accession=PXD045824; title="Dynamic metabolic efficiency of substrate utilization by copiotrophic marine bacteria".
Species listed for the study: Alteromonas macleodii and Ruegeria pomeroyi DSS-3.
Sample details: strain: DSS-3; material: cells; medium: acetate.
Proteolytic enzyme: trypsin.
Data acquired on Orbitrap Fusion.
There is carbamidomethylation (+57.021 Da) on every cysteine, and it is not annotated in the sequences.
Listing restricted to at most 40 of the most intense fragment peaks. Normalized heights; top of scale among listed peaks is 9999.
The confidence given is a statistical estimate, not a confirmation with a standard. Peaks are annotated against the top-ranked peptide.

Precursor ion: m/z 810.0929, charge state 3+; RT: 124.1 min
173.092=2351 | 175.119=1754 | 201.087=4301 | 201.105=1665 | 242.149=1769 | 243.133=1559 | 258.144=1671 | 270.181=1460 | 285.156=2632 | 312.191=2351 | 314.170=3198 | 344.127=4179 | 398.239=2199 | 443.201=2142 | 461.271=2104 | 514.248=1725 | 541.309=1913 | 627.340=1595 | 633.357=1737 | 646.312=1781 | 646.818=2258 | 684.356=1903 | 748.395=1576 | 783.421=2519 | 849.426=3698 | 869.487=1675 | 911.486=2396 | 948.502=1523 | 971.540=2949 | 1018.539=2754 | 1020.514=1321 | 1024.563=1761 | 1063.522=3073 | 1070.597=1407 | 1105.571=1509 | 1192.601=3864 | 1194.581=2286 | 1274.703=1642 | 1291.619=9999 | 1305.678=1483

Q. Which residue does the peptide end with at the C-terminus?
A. K = lysine.

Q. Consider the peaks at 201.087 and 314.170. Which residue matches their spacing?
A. The residue mass of leucine or isoleucine (L/I) is 113.084, which matches the gap of 113.083.

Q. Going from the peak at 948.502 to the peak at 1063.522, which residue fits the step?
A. A residue mass of 115.027, that of aspartate (D), matches the observed gap of 115.020.

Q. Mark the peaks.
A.
461.271,y_4
633.357,y_6
748.395,y_7
849.426,y_8
948.502,y_9
1063.522,y_10
1194.581,y_11
1291.619,y_12
646.312,y_12 2+
201.087,b_2
314.170,b_3
514.248,b_5
627.340,b_6
684.356,b_7
783.421,b_8
911.486,b_9
1024.563,b_10
258.144,y_2-NH3
1105.571,y_21-H2O 2+
173.092,a_2
242.149,int QI
243.133,int EL
270.181,int LGV
285.156,int GVQ
344.127,int PMD
398.239,int LGVQ
646.818,y_12 2+ isotope

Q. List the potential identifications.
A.
  AELEALGVQILPMDVTDTASVQK [near certain]

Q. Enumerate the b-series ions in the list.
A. b2, b3, b5, b6, b7, b8, b9 and b10.